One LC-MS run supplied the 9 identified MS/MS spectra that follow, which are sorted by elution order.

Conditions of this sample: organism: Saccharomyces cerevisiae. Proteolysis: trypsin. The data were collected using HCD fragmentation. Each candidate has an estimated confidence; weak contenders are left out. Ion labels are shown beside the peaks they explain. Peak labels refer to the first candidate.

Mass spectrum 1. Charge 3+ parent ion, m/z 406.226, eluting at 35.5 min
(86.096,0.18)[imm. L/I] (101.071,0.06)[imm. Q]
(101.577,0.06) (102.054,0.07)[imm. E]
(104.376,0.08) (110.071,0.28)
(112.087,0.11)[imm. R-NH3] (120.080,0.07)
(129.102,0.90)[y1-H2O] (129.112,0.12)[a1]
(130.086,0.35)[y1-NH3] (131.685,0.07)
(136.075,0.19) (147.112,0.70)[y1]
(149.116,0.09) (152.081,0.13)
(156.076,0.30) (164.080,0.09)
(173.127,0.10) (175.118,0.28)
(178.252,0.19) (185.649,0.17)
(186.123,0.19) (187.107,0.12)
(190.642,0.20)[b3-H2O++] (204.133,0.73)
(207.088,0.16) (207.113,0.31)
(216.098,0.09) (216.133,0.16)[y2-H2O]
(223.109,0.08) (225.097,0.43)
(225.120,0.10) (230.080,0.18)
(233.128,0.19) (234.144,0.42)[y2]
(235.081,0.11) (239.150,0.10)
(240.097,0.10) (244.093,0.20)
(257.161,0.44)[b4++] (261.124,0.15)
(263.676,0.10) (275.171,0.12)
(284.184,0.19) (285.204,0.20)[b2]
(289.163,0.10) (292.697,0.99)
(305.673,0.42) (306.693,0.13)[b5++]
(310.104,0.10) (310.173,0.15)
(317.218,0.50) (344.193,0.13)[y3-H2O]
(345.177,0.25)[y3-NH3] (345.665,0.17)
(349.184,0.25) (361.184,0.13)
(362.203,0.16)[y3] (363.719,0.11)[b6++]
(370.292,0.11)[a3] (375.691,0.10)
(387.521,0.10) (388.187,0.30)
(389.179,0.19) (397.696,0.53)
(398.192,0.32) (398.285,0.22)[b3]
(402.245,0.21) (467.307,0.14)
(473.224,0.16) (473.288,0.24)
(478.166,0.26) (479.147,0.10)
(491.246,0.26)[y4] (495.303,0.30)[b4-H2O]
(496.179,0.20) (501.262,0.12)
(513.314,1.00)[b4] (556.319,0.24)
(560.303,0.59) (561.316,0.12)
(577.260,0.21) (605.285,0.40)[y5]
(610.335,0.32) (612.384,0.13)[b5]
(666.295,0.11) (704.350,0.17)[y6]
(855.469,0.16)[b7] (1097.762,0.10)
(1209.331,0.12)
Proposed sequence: RKIDVNEQSK
Confidence in the match: secure
Explained intensity: 36%
Measured neutral mass: 1215.656 Da

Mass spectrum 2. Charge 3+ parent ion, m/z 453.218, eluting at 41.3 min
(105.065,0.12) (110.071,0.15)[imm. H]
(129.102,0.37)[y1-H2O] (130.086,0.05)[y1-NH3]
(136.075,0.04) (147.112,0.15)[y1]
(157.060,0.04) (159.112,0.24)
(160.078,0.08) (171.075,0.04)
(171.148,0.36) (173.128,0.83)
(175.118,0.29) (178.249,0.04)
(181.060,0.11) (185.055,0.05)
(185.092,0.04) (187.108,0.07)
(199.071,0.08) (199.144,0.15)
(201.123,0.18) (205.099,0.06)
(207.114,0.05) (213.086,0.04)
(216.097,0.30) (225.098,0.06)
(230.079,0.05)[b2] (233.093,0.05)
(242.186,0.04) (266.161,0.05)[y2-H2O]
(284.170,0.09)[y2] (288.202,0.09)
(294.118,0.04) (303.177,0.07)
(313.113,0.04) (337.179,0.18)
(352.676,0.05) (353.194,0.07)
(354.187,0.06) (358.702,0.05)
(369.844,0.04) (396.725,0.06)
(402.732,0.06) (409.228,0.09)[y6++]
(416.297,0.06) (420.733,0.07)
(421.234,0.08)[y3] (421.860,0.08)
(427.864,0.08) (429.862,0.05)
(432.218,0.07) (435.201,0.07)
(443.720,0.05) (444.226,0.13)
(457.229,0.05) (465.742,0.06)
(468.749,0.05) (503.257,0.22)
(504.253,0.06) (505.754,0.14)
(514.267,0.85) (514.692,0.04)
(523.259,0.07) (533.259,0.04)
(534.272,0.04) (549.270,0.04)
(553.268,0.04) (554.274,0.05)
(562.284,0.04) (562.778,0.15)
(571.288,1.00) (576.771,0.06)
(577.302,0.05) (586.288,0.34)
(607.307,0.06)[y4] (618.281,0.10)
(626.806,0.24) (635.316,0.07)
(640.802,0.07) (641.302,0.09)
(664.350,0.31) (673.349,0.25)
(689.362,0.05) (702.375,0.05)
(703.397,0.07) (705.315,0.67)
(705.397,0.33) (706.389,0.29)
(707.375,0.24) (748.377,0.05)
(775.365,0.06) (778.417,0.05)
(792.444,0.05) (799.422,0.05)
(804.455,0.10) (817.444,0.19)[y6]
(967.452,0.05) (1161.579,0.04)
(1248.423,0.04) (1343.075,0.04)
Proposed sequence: NDSSHPIWHHK
Confidence in the match: probable
Explained intensity: 10%
Measured neutral mass: 1356.632 Da

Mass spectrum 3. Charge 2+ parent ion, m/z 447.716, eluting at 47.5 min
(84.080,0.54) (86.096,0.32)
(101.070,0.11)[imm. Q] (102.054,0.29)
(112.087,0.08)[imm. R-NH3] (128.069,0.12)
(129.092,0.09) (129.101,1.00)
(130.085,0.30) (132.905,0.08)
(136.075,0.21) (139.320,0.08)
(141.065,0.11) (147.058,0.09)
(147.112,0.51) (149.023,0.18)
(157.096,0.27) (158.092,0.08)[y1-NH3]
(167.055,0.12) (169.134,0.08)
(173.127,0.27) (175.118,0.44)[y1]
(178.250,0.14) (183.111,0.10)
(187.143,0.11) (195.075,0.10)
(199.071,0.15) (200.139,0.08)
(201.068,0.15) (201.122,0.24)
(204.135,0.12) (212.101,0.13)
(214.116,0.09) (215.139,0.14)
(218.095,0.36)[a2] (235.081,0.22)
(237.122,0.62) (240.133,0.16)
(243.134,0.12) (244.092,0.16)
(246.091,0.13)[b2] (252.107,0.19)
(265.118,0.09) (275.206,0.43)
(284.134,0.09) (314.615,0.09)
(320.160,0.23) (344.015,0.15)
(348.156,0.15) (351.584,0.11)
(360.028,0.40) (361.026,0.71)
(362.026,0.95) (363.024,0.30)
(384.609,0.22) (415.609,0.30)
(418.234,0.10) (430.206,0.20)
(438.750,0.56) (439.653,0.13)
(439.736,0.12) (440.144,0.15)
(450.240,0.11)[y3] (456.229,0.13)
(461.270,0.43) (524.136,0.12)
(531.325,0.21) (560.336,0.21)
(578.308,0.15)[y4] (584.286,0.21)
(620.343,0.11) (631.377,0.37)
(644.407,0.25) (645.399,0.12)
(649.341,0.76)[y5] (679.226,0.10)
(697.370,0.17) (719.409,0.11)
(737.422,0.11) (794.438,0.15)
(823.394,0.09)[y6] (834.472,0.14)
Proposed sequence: AC[+71.0371]AQQFR
Confidence in the match: probable
Measured neutral mass: 893.417 Da

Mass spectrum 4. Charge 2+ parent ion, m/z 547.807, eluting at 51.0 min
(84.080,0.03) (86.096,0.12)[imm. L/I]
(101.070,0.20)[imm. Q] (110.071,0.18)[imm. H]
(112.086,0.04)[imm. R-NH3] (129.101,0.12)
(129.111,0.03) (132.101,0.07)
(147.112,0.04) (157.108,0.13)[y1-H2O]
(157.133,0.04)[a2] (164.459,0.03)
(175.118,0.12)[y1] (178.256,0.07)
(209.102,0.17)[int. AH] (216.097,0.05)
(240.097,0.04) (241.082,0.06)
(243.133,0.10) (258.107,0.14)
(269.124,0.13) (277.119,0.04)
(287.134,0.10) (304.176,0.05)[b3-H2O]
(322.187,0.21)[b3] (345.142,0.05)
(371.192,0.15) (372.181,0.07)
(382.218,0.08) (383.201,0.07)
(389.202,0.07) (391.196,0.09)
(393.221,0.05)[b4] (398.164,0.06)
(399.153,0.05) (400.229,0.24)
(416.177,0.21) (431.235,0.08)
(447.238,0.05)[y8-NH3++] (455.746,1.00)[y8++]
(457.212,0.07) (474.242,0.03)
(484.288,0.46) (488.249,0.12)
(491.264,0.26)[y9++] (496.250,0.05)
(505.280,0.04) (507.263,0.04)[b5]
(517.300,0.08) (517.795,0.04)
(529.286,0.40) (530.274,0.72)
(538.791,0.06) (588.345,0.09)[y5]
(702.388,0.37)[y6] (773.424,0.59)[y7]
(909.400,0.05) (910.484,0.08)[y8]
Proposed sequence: LAHANAQTIR
Confidence in the match: secure
Explained intensity: 46%
Measured neutral mass: 1093.599 Da

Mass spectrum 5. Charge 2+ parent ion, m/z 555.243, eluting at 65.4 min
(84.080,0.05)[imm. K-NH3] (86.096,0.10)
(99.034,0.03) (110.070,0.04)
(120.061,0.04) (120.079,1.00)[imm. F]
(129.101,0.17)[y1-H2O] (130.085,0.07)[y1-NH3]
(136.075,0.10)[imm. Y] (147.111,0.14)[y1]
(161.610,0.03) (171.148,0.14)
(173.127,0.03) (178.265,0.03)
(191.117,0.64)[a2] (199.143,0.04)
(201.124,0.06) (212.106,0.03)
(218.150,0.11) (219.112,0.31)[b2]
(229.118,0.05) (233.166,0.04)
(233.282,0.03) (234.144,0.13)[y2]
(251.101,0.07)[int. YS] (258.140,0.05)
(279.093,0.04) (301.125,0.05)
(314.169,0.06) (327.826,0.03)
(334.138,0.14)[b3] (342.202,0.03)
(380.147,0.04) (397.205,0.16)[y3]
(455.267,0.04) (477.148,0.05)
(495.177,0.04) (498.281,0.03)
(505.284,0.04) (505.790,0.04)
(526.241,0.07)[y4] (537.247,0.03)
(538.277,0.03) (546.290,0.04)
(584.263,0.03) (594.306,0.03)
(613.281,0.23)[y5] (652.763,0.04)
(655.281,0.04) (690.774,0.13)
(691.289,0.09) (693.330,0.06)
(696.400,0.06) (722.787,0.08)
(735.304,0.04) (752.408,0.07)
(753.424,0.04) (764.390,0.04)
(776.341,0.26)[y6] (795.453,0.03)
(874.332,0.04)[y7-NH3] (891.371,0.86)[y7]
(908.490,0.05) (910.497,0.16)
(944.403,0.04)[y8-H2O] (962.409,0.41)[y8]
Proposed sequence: FADYSEYSK
Confidence in the match: secure
Explained intensity: 67%
Measured neutral mass: 1108.471 Da

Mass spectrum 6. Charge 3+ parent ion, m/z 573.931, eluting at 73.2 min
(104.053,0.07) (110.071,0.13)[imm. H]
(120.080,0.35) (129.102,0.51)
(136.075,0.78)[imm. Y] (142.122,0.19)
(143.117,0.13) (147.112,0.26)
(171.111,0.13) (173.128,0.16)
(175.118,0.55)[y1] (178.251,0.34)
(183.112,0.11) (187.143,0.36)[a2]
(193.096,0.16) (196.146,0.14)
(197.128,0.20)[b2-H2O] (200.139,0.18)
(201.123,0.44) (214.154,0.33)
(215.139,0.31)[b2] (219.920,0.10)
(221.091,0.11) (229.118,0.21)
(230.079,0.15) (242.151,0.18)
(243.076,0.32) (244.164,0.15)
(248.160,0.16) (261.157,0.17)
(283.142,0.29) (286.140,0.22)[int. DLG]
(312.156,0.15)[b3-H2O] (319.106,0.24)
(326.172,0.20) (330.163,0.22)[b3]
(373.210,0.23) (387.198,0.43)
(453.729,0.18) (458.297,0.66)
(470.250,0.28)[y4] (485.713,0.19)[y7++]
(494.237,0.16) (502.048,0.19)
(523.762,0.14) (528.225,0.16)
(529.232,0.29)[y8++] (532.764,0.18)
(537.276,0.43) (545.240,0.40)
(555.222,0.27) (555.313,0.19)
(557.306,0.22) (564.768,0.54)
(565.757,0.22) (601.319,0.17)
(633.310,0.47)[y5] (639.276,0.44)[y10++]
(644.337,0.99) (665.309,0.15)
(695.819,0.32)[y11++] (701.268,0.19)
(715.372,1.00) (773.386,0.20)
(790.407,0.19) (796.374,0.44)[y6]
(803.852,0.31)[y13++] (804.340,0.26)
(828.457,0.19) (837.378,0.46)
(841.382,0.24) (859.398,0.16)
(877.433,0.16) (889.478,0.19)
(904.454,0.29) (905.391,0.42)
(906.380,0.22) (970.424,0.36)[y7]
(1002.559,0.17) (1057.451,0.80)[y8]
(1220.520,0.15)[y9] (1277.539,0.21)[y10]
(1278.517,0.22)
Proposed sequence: ITDLGYSC[+71.0371]YYSHAR
Confidence in the match: probable
Measured neutral mass: 1718.771 Da

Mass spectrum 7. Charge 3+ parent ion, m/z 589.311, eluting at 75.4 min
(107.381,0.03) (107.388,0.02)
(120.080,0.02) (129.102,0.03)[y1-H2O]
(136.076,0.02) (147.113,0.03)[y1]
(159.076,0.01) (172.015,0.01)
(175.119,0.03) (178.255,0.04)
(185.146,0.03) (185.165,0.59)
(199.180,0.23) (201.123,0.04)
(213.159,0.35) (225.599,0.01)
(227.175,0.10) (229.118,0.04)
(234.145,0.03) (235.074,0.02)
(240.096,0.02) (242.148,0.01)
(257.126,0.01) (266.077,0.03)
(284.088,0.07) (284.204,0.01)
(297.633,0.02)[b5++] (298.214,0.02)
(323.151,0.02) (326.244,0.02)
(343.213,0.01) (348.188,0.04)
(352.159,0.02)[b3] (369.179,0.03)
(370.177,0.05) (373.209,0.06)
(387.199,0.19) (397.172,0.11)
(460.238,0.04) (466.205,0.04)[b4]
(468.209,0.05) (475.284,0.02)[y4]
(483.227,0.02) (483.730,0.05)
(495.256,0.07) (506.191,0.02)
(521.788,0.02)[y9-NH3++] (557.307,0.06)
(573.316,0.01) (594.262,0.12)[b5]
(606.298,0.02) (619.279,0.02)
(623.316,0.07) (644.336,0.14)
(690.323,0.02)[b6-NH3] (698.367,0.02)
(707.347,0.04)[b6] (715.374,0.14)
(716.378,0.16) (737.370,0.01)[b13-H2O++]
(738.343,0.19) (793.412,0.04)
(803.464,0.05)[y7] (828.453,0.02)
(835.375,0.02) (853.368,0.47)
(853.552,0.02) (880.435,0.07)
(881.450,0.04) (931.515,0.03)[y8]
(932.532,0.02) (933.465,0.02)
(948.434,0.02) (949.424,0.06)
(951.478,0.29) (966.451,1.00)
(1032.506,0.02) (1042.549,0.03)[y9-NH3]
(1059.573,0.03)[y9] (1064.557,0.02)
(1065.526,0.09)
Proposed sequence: HDVNQIQQSLQSIQK
Confidence in the match: probable
Explained intensity: 8%
Measured neutral mass: 1764.911 Da

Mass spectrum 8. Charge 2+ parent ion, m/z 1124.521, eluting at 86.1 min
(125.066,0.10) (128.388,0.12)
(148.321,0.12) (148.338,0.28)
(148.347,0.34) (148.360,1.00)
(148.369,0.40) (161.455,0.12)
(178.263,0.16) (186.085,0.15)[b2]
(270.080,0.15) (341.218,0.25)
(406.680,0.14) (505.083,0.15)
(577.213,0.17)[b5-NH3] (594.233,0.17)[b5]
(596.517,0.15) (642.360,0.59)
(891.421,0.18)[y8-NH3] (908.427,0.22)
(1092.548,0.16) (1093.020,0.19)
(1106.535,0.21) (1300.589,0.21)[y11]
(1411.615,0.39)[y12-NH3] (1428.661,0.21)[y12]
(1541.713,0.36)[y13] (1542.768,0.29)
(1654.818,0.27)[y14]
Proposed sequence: GQM(+15.99)NFILQNYDQAGKDFDK
Confidence in the match: probable
Explained intensity: 29%
Measured neutral mass: 2247.027 Da

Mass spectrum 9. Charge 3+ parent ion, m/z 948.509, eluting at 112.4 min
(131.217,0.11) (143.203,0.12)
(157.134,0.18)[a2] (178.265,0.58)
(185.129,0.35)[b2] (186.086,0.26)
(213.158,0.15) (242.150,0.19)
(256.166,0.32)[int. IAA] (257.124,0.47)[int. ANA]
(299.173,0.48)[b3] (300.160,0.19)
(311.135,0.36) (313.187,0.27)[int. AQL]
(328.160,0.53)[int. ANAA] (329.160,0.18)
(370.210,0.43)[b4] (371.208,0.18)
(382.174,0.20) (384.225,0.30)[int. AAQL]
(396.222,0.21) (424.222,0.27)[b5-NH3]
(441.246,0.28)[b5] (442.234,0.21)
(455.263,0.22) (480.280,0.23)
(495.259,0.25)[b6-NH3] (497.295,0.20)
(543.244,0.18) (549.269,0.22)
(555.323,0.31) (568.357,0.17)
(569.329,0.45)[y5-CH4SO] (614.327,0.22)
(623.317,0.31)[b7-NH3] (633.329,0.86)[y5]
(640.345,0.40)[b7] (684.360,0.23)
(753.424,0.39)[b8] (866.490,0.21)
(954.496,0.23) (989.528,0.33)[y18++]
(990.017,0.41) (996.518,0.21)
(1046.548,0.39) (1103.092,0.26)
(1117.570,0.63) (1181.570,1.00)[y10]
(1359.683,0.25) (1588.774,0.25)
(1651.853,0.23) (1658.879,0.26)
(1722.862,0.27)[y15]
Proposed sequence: IANAAAQLIAAIADIELPHGAWPELM(+15.99)K
Confidence in the match: probable
Explained intensity: 50%
Measured neutral mass: 2842.505 Da